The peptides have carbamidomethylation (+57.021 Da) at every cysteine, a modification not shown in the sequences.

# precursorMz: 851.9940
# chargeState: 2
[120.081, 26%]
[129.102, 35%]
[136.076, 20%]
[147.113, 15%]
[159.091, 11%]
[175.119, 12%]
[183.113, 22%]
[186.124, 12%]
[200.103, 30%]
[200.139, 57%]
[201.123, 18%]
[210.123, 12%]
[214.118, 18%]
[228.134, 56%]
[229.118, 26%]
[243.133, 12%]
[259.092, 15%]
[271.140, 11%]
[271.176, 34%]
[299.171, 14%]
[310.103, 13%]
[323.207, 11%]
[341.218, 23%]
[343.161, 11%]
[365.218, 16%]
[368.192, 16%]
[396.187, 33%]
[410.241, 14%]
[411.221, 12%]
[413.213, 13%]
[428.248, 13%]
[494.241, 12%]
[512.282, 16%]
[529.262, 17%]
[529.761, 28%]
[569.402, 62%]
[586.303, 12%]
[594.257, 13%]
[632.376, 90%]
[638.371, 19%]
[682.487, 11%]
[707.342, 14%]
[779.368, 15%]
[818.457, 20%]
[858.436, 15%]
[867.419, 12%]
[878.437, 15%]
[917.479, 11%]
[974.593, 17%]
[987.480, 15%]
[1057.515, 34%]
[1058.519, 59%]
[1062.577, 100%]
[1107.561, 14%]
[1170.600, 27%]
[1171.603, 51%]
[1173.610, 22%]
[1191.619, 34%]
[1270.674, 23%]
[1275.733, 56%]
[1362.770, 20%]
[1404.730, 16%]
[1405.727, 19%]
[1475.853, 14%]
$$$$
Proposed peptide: QVLSPGFYEIPILVK
Estimated probability: 99%
PTMs: none | Mass error: +1.7 ppm | Bonds covered: 7 of 14 | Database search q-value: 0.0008 | Source protein: Desmoglein-4 (DSG4, Q86SJ6) | Position in protein: 555-569 | Taxon: Homo sapiens | Residues whose order the peaks leave open: Q1-V2, P5-F7, Y8-E9, P11-V14
Interpreted peaks:
120.081 → imm(F)
129.102 → y1-H2O+
136.076 → imm(Y)
147.113 → y1+
200.139 → a2+
210.123 → b2-H2O+
228.134 → b2+
323.207 → b3-H2O+
341.218 → b3+
410.241 → b4-H2O+
411.221 → b4-NH3+
428.248 → b4+
569.402 → y5+
594.257 → PGFYE internal
638.371 → y11++
682.487 → y6+
707.342 → PGFYEI internal
974.593 → y8+
1275.733 → y11+
1362.770 → y12+
1475.853 → y13+

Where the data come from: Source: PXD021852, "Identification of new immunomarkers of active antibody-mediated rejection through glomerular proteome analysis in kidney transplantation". Origin (species): Homo sapiens. Sample conditions: material: laser-microdissected glomeruli from FFPE kidney allograft biopsy. Protease: trypsin. Acquisition instrument: Orbitrap Fusion Lumos.